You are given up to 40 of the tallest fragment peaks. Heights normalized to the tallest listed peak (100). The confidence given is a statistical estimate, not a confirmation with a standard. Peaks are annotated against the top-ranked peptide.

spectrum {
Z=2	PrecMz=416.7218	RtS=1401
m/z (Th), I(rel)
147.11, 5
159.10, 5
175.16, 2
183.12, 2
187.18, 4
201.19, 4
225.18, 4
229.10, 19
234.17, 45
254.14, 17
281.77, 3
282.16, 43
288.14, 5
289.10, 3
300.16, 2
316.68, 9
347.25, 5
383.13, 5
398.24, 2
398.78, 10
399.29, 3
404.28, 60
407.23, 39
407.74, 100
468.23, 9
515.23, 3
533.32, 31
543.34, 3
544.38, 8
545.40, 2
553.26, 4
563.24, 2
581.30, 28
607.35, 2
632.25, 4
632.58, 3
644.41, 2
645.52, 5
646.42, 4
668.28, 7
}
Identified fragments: 147.11 is y1 +K, 234.17 is y2 +S, 347.25 is y3 +L, 404.28 is y4 +G, 533.32 is y5 +E, 316.68 is y6 2+ +V, 201.19 is b2 +EA, 300.16 is b3 +V, 515.23 is y5-H2O, 183.12 is b2-H2O, 282.16 is b3-H2O, 468.23 is b5-H2O, 581.30 is b6-H2O, 668.28 is b7-H2O, 407.74 is prec-H2O 2+
Candidate: EAVEGLSK
Match confidence: 0.99
Modifications: none
Chemical formula: C35H61N9O14
Calculated monoisotopic mass: 831.4338 Da
Precursor mass error: -5.7 ppm
Explained intensity: 69%
Cleavages seen: 6 of 7
Measured neutral mass: 831.429 Da
Residues whose order the peaks leave open: E1-A2

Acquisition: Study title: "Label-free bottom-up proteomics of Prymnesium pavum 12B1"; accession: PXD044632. Sample: Prymnesium parvum. Recorded for this sample: strain: 12B1; material: lyophilized cell pellet; extract: tryptic peptides (urea/SDS lysate). The peptides result from digestion with trypsin. The peptide ions were fragmented by CID; the mass spectrometer was Orbitrap Fusion. The fragment scans are low resolution (about ±0.5 m/z).